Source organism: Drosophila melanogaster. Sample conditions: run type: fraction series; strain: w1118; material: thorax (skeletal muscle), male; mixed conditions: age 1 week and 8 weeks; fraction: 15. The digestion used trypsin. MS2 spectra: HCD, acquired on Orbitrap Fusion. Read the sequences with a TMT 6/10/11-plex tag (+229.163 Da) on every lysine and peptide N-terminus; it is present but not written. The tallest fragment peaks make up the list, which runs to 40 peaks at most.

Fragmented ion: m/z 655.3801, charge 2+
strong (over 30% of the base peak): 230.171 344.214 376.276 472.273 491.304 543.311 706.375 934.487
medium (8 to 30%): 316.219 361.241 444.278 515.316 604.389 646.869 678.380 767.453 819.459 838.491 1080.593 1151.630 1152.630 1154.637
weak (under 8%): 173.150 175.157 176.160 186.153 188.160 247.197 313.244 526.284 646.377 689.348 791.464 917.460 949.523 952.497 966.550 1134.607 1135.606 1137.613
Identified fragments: 230.171 intact tag; 316.219 a1; 344.214 b1; 376.276 y1; 444.278 a2; 472.273 b2; 491.304 y2; 515.316 a3; 526.284 b3-NH3; 543.311 b3; 604.389 y3; 646.377 prec-H2O++; 646.869 prec-NH3++; 678.380 a4; 689.348 b4-NH3; 706.375 b4; 767.453 y4; 791.464 a5; 819.459 b5; 838.491 y5; 917.460 b6-NH3; 934.487 b6; 949.523 y6-NH3; 966.550 y6
Possible peptides: {"NQAYIDK": "99%"}
Error: +1.0 ppm; Backbone bonds with an ion: 6 of 6; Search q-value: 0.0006; From protein: Aluminum tubes, isoform G (alt, Q960Y8); Protein positions: 392-398; Organism: Drosophila melanogaster; Precursor neutral mass: 1308.746 Da